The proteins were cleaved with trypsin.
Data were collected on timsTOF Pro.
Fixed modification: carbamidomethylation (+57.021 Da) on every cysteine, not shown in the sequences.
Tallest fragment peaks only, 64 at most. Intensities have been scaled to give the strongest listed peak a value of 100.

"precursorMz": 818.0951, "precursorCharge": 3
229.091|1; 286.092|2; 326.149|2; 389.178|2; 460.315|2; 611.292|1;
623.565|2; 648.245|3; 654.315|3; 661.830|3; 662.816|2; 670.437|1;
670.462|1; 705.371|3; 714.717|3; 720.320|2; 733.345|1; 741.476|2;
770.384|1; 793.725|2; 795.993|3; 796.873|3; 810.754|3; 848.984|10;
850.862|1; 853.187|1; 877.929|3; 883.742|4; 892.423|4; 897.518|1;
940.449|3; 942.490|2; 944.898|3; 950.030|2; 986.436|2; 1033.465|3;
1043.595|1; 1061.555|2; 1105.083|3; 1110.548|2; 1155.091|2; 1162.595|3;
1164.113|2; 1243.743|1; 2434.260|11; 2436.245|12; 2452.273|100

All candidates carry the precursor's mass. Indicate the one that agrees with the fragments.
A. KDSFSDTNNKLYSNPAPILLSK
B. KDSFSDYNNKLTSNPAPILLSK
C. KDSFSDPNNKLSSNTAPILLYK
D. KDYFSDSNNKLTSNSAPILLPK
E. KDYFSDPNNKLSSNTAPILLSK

KDYFSDPNNKLSSNTAPILLSK, listed as E.

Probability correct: 99%
Ions assigned: 389.178: b3-H2O, 460.315: y4, 661.830: b11++, 670.462: y6, 741.476: y7, 796.873: b14-H2O++, 848.984: y16++, 940.449: b17++, 950.030: y18++, 1043.595: y10, 1105.083: y20++, 1162.595: y21++, 1243.743: y12, 2452.273: p